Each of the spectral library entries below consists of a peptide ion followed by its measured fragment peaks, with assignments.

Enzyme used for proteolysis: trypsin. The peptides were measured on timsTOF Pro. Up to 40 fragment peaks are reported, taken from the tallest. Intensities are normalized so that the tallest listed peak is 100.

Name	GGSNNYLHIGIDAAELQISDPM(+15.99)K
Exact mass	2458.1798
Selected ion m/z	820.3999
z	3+
ProductMz,Rel. Int.,ion
391.200,25,y3
506.226,19,y4
529.262,7,y5-CH4SO
593.258,47,y5
642.343,10,y6-CH4SO
683.327,8,b14-H2O++
692.335,10,b14++
706.341,50,y6
770.400,9,y7-CH4SO
816.376,24,
834.399,37,y7
883.487,7,y8-CH4SO
947.485,24,y8
1013.479,8,b10
1075.519,15,
1147.561,11,y10
1225.572,7,
1241.592,12,b12
1294.599,14,
1312.624,22,b13
1355.665,7,
1365.639,17,b14-H2O
1384.669,12,
1495.685,15,b15-NH3
1512.704,41,b15
1607.768,12,b16-H2O
1625.788,12,b16
1718.821,9,
1753.852,20,b17
1866.953,15,
1991.928,10,
2030.028,9,y18
2062.980,7,
2150.021,14,
2265.024,12,
2344.068,7,
2362.079,52,
2443.145,10,
2460.243,7,
2461.153,100,
$$$$
Certainty: 99%

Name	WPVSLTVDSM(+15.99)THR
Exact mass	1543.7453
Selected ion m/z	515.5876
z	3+
ProductMz,Rel. Int.,ion
284.121,9,
284.160,20,internal PVS
355.232,9,
379.229,9,
383.227,11,
413.223,27,y3
453.207,19,
454.718,9,
470.239,12,b4
480.281,22,
498.292,8,internal PVSLT
499.291,10,
556.329,10,
566.266,10,
583.293,75,y5-CH4SO
628.281,15,
647.290,28,y5
666.352,13,b6-H2O
671.290,13,
680.305,24,
680.343,11,
681.300,34,
684.366,9,b6
698.322,100,y6-CH4SO
744.292,18,
762.316,58,y6
764.310,19,
779.384,9,
797.390,57,y7-CH4SO
799.394,28,
861.387,31,y7
862.375,9,
898.436,54,y8-CH4SO
962.437,14,y8
964.430,15,
964.472,9,
972.422,10,
1011.526,16,
1098.559,47,
1162.552,16,y10
$$$$
Certainty: 99%